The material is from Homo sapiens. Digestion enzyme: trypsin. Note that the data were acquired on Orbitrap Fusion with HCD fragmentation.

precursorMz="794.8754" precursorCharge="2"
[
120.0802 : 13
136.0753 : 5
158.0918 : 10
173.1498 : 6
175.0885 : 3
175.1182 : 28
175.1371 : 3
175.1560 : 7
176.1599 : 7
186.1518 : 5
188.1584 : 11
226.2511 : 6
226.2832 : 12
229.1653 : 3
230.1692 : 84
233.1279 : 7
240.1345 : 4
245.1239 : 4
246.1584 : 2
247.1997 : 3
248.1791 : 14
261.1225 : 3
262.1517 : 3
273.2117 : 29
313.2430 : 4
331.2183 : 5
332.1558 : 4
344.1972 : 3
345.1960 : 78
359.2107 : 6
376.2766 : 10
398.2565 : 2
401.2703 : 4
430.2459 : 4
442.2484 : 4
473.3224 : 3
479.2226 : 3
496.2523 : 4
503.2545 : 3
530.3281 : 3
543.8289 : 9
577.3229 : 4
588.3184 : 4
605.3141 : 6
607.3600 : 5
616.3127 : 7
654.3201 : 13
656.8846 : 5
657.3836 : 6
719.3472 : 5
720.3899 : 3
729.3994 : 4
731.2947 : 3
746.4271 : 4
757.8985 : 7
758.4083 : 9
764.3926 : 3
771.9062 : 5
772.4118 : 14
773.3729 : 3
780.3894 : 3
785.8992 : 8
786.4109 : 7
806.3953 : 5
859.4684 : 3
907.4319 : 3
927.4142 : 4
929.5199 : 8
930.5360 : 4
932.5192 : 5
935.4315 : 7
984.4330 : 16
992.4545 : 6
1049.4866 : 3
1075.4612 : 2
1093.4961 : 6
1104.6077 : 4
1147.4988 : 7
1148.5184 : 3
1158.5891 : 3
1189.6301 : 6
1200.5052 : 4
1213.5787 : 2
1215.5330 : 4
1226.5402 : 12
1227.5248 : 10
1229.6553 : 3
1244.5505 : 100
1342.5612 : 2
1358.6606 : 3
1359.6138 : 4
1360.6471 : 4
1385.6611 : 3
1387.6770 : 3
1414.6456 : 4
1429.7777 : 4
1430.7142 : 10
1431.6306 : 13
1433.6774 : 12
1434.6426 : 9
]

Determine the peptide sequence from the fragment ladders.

The 2+ precursor ion, m/z 794.8754, has neutral mass 1587.736 Da.

y series | from C-terminus | start H2O + H+ (19.018):
y1 175.1182: +156.1004 = R
y2 262.1517: +87.0335 = S
y4 496.2523: +234.1006 = a gap that fits A + Y, or F + S, or H + P (order open)
y6 654.3201: +158.0678 = a gap that fits A + S, or G + T (order open)
y? 927.4142: +273.0941 = a gap that fits S + W (order open)
y? 984.4330: +57.0188 = G
y? 1147.4988: +163.0658 = Y
y? 1244.5505: +97.0517 = P
The last y ion falls 344.19 short of MH+, which corresponds to D with the terminal +229.16

For the b series, read from the N-terminus and start from a proton (1.007):
b1 345.1960: +344.1887 = D with the terminal +229.16
b2 442.2484: +97.0524 = P
b3 605.3141: +163.0657 = Y
b? 719.3472: +114.0331 = possibly N, or G + G
b? 806.3953: +87.0481 = S
b? 935.4315: +129.0362 = E
b? 992.4545: +57.0230 = G
b? 1093.4961: +101.0416 = T
b? 1414.6456: +321.1495 = unidentified residues
Difference between MH+ less water and the last b ion: 156.09 = R

b 719.3472 plus y 927.4142 differs from the neutral mass plus two protons by 57.01 = G

Together the steps give (tmt)-DPYGGSEGT<234.1006>SR, with each open stretch written as its mass.

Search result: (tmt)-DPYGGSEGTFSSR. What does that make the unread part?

FS weighs 234.100, for the gap of 234.1006.
The whole peptide comes to 1587.737 Da, against 1587.736 measured.

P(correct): 0.99
Marked peaks: 1244.55: y12; 230.17: intact tag; 345.20: b1; 175.12: y1; 984.43: y10; 120.08: Imm-F; 654.32: y6; 1226.54: y12-H2O; 158.09: y1-NH3; 1227.52: y12-NH3; 935.43: b7; 233.13: int. PY-CO; 1147.50: y11; 992.45: b8; 605.31: b3; 1093.50: b9; 719.35: b5; 806.40: b6; 136.08: Imm-Y; 927.41: y9; 245.12: y2-NH3; 442.25: b2; 577.32: a3; 332.16: y3-NH3; 496.25: y4; 1414.65: b12; 262.15: y2; 907.43: a7; 479.22: y4-NH3; 261.12: int. PY